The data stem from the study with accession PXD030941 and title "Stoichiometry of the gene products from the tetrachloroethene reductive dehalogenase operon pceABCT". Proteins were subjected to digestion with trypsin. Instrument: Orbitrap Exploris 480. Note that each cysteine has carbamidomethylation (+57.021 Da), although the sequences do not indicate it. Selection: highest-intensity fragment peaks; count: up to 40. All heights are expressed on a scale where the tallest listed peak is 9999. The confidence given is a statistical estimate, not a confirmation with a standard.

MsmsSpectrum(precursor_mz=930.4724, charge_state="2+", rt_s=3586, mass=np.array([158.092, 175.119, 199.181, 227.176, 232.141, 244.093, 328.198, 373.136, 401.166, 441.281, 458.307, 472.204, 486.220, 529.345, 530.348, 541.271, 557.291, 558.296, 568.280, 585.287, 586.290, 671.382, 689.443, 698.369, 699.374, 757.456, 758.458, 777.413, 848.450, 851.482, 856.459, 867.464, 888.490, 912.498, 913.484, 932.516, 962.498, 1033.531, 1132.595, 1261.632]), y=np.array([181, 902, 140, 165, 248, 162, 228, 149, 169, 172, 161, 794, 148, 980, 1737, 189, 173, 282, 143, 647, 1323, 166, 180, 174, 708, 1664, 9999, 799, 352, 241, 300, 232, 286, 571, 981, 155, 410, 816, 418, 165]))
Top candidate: LLNEEEVANAPEGFVTK
Probability correct: 0.90
Modified residues: none | Formula: C82H130N20O29 | Matched intensity: 13% | Bond coverage: 7 of 16 | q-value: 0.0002 | Cleavage: one end was not made by the enzyme | Order not fixed by the main ion series: N3-E5, P11-K17
Fragment annotation: 199.181 is a2 | 227.176 is b2 | 558.296 is y11-NH3²⁺ | 777.413 is y7 | 848.450 is y8 | 962.498 is y9 | 1033.531 is y10 | 1132.595 is y11 | 1261.632 is y12